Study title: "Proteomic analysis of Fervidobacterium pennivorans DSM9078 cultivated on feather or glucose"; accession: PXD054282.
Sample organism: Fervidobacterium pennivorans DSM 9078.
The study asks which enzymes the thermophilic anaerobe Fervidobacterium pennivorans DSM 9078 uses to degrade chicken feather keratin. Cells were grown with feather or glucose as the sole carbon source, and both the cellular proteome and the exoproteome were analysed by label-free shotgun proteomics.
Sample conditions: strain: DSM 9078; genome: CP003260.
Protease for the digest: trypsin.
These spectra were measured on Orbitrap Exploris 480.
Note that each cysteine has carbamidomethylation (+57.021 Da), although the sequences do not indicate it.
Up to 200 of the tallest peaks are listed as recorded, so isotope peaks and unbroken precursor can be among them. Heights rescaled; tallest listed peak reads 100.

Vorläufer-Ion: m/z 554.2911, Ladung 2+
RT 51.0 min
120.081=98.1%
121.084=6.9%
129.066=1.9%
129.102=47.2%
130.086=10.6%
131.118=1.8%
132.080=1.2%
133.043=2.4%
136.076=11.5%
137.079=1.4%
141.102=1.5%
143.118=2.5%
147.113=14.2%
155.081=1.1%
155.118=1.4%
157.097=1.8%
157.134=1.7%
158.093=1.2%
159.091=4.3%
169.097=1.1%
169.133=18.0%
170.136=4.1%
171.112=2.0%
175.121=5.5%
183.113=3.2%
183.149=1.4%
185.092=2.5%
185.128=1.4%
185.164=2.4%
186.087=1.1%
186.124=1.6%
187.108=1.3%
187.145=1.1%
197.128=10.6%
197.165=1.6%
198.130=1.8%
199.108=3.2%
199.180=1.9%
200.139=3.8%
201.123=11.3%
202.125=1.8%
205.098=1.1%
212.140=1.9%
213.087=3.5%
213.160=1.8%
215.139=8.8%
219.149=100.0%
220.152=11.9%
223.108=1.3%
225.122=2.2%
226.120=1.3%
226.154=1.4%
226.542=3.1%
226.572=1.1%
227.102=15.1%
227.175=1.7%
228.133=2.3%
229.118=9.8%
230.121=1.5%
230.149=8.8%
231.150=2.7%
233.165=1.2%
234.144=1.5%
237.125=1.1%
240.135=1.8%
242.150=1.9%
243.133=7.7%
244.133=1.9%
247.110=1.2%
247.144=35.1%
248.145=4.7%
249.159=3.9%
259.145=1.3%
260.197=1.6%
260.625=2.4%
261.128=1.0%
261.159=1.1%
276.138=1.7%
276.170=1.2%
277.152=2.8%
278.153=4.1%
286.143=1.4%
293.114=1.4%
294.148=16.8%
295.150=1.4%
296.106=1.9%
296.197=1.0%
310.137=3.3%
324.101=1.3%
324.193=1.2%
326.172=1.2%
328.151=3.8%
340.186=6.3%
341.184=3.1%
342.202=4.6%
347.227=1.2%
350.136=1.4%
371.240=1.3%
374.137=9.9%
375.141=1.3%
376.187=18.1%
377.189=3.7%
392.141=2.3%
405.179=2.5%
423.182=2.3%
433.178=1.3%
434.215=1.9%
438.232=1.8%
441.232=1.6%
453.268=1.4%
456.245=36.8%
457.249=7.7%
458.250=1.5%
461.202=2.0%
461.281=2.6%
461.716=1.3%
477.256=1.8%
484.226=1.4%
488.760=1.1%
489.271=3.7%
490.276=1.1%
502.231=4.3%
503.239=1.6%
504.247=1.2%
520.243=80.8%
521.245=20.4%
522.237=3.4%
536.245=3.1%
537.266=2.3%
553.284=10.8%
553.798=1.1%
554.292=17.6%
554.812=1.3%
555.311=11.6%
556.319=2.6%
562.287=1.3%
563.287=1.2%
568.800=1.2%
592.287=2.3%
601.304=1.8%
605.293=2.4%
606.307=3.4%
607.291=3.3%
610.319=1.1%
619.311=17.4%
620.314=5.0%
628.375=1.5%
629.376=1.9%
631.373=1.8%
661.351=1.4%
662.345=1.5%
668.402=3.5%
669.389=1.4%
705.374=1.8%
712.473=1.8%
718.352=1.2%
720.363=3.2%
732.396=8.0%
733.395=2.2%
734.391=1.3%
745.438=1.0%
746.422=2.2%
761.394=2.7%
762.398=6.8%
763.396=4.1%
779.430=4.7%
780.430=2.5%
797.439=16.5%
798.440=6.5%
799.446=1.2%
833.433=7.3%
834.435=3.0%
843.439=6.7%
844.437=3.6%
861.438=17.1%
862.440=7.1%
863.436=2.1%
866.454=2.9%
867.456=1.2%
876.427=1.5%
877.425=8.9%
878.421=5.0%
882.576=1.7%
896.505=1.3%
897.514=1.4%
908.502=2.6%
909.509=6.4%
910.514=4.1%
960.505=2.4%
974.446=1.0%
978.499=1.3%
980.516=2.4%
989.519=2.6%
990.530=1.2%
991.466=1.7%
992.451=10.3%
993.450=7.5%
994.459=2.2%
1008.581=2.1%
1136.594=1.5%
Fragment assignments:
120.081,imm F
121.084,imm F M+1
129.102,y(1)-H2O
130.086,y(1)-NH3
147.113,y(1)
169.133,internal VP-CO
170.136,internal VP-CO M+1
185.164,internal IV-CO
197.128,internal VP
198.130,internal VP M+1
199.108,internal PE-CO
201.123,internal VE-CO
202.125,internal VE-CO M+1
213.160,internal IV
215.139,internal EI-CO
219.149,a(2)
220.152,a(2) M+1
225.122,internal EI-H2O
227.102,internal PE
229.118,internal VE
230.121,internal VE M+1
230.149,y(2)-CH4SO
243.133,internal EI
247.144,b(2)
248.145,b(2) M+1
260.625,y(4)++
261.128,y(4)++ M+1
276.138,y(2)-H2O
294.148,y(2)
295.150,y(2) M+1
324.193,internal VEI-H2O
326.172,internal VPE
342.202,internal VEI
374.137,internal PEM[Oxidation]
375.141,internal PEM[Oxidation] M+1
376.187,b(3)
377.189,b(3) M+1
405.179,y(3)-H2O
456.245,y(4)-CH4SO
457.249,y(4)-CH4SO M+1
458.250,y(4)-CH4SO M+2
489.271,b(4)
490.276,b(4) M+1
502.231,y(4)-H2O
520.243,y(4)
521.245,y(4) M+1
554.292,parent++
555.311,y(5)-CH4SO
556.319,y(5)-CH4SO M+1
601.304,y(5)-H2O
619.311,y(5)
620.314,y(5) M+1
668.402,y(6)-CH4SO
732.396,y(6)
733.395,y(6) M+1
797.439,y(7)-CH4SO
798.440,y(7)-CH4SO M+1
799.446,y(7)-CH4SO M+2
861.438,y(7)
862.440,y(7) M+1
896.505,y(8)-CH4SO
897.514,y(8)-CH4SO M+1
960.505,y(8)
Potential peptides:
* FVEIVPEM[Oxidation]K (99%)
PTMs: oxidation on M8
Precursor error: -0.5 ppm
Share of listed intensity explained: 70%
Backbone bonds with an ion: 7 of 8
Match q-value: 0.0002
From protein: Metal-dependent carboxypeptidase (Ferpe_0864, H9UBT5)
Organism: Fervidobacterium pennivorans